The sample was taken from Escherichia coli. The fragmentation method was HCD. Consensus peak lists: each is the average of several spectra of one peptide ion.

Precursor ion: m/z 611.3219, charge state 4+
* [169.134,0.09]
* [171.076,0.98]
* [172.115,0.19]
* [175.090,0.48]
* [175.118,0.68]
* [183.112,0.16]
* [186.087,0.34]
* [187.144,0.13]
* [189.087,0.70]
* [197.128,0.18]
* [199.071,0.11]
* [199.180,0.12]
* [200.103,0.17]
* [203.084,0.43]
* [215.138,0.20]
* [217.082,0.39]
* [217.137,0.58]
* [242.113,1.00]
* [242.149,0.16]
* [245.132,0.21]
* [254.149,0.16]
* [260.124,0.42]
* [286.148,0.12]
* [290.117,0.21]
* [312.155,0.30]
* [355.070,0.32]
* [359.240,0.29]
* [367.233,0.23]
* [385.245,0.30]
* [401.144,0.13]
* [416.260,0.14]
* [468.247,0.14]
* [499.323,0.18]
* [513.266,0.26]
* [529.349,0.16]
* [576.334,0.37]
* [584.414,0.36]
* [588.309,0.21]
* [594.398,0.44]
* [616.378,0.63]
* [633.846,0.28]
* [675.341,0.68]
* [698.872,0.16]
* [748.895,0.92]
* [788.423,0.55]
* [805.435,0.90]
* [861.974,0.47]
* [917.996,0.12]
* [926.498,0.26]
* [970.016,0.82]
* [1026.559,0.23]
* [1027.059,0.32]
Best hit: TSAMLSEIITEDREHLSLIQR - firm
Modifications: none
Formula: C103H176N30O36S
Theoretical neutral mass: 2441.2584 Da
From protein: Glutathione-regulated potassium-efflux system protein KefC (kefC, P03819)
Protein positions: 575-595
Taxon: Escherichia coli
Matched peaks:
171.076: b2-H2O
175.090: int. AM-CO
175.118: y1
187.144: int. IT-CO
189.087: b2
197.128: int. IT-H2O
199.071: int. SE-H2O
203.084: int. AM
215.138: int. IT
217.082: int. SE
217.137: int. ML-CO
242.113: b3-H2O
242.149: int. IQ
245.132: int. ML
260.124: b3
286.148: y2-NH3
290.117: int. SAM
416.260: y3
529.349: y4
576.334: y9++
616.378: y5
633.846: y10++
748.895: y12++
805.435: y13++
861.974: y14++
917.996: y15-NH3++
926.498: y15++
970.016: y16++
1026.559: y17++
1027.059: y17++ 13C